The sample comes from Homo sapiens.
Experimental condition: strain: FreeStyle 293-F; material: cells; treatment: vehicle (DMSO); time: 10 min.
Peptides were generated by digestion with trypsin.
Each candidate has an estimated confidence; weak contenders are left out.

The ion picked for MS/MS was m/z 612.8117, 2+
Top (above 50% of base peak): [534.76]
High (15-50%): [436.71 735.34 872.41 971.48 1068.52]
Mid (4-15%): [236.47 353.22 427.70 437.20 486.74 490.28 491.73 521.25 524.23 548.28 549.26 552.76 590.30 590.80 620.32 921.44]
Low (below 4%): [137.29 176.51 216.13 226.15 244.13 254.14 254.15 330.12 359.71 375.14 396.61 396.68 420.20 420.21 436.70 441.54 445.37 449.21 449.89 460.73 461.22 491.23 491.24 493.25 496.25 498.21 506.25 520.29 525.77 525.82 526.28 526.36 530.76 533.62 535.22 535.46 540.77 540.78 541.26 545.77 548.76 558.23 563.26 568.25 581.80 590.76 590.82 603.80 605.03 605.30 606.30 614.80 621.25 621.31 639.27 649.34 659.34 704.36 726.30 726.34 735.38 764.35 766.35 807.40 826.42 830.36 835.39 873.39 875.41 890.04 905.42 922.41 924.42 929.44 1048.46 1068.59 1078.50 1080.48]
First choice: [+57.0215]-VPVHDVTDASK (confidence 85%)
Mods: carbamidomethylation on the N-terminus
Mass error: -4.7 ppm
Bonds covered: 10 of 10
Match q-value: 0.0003
Protein match: Filamin-A (FLNA, P21333)
Protein's organism: Homo sapiens
Measured neutral mass: 1223.609 Da
Order taken from the database: none
Peak labels: 216.13 (y2-H2O) | 226.15 (a2) | 254.15 (b2) | 353.22 (b3) | 420.20 (y4) | 427.70 (y8-H2O++) | 436.71 (y8++) | 449.21 (internal-PVHD) | 460.73 (b8++) | 490.28 (b4) | 496.25 (b9++) | 521.25 (y5) | 525.77 (y10-H2O++) | 530.76 (b10-H2O++) | 534.76 (y10++) | 548.28 (internal-PVHDV) | 603.80 (prec-H2O++) | 605.30 (b5) | 620.32 (y6) | 704.36 (b6) | 735.34 (y7) | 872.41 (y8) | 971.48 (y9) | 1068.52 (y10) | 1078.50 (b10)